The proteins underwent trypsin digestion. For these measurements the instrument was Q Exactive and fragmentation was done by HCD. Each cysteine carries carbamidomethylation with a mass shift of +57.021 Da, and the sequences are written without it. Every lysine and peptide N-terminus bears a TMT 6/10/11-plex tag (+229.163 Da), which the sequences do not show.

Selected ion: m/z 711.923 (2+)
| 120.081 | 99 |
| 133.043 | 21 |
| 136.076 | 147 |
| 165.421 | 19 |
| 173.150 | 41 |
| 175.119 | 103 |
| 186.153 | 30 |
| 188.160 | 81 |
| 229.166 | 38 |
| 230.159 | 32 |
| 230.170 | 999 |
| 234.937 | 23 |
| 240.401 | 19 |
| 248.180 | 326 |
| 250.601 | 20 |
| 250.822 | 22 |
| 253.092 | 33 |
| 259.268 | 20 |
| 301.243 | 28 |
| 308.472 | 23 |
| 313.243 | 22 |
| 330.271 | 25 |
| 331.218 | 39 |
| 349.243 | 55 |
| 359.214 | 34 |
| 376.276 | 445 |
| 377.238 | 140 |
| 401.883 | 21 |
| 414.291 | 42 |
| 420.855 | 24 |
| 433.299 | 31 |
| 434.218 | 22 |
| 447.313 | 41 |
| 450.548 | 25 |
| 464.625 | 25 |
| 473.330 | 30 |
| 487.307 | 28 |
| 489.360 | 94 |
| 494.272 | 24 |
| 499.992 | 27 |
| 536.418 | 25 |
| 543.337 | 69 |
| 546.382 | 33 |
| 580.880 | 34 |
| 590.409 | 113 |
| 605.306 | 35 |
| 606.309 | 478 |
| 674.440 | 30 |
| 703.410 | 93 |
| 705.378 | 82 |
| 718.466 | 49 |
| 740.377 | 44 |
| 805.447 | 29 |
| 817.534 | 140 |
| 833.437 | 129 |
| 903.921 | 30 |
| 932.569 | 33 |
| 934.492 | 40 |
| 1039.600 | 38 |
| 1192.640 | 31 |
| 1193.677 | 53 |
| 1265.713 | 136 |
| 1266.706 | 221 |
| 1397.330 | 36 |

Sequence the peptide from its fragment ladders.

The precursor, m/z 711.923 with charge state 2+, has neutral mass 1421.831 Da.

y ions in order from the C-terminus, measured from water plus a proton (19.018):
y1 376.276: +357.258 = K(+229.16)
y2 489.360: +113.084 = L/I
y3 590.409: +101.049 = T
y4 718.466: +128.057 = Q
y5 817.534: +99.068 = V
y6 932.569: +115.035 = D
Whole peptide (MH+) minus the last y ion: 490.27 = a gap that may be F + N, after taking off the terminal +229.16 (this step gives no order)

b-ion series, N-terminus onward, starting at 1.007 (a proton):
b1 377.238: +376.231 = F with the terminal +229.16
b3 606.309: +229.071 = a gap that may be D + N (this step gives no order)
b4 705.378: +99.069 = V
b5 833.437: +128.059 = Q
b6 934.492: +101.055 = T
From the final b ion to the full peptide (MH+, water subtracted): 470.34 = a gap that may be K(+229.16) + L/I (this step gives no order)

Across the two ladders, b 377.238 to the complement of y 932.569: 114.04 = N

This spectrum was matched to FNDVQTLK, which has a computed mass of 1421.828 Da. The masses do not tell L from I, so that choice is not read from the ladders.

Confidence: almost certain
Peak assignments:
- 376.276: y1
- 489.360: y2
- 590.409: y3
- 718.466: y4
- 817.534: y5
- 932.569: y6
- 377.238: b1
- 606.309: b3
- 705.378: b4
- 833.437: b5
- 934.492: b6
- 349.243: a1
- 805.447: a5
- 703.410: prec-NH3++
- 120.081: immonium F
- 230.170: cleaved tag